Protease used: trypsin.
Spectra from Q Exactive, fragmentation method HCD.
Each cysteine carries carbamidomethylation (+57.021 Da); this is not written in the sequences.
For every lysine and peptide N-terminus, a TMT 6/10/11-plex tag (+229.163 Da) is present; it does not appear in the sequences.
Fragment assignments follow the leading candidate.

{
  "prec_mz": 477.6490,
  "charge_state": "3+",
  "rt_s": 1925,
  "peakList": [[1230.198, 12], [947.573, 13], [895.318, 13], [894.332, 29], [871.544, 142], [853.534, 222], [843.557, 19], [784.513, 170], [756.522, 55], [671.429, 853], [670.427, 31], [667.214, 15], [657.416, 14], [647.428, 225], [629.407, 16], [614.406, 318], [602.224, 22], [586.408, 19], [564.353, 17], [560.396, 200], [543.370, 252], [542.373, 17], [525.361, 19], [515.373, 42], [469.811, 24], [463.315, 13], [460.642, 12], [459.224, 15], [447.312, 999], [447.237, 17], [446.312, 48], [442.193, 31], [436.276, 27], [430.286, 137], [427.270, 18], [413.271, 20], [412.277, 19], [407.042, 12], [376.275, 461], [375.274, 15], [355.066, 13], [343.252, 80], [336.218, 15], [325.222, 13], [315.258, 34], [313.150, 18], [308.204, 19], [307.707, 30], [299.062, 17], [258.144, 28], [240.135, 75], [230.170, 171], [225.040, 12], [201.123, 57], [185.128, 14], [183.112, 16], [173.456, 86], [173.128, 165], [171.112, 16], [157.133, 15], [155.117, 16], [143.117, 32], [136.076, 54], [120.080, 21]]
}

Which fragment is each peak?
143.117 -> int. GL-CO | 157.133 -> int. LA-CO | 171.112 -> int. GL | 173.128 -> int. SL-CO | 183.112 -> int. SL-H2O | 185.128 -> int. LA | 201.123 -> int. SL | 230.170 -> intact tag | 240.135 -> int. GLS-H2O | 258.144 -> int. GLS | 315.258 -> a1 | 343.252 -> b1 | 376.275 -> y1 | 412.277 -> b2-H2O | 430.286 -> b2 | 436.276 -> y7-NH3 2+ | 447.312 -> y2 | 515.373 -> a3 | 525.361 -> b3-H2O | 543.370 -> b3 | 560.396 -> y3 | 586.408 -> a4 | 614.406 -> b4 | 647.428 -> y4 | 671.429 -> b5 | 756.522 -> a6 | 784.513 -> b6 | 853.534 -> b7-H2O | 871.544 -> b7

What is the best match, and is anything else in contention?
ISLAGLSLAK - 0.99

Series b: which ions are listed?
b1, b2, b3, b4, b5, b6 and b7.

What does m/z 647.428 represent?
m/z 647.428 = y4; the last 4 residues (SLAK), charge 1+.

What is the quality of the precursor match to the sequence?
The expected m/z is 477.6497, making the error -1.6 ppm.

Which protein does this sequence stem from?
Aspartate aminotransferase, chloroplastic (ASP5, P46248), residues 428 to 437; it is shared, with other genes numbering 3.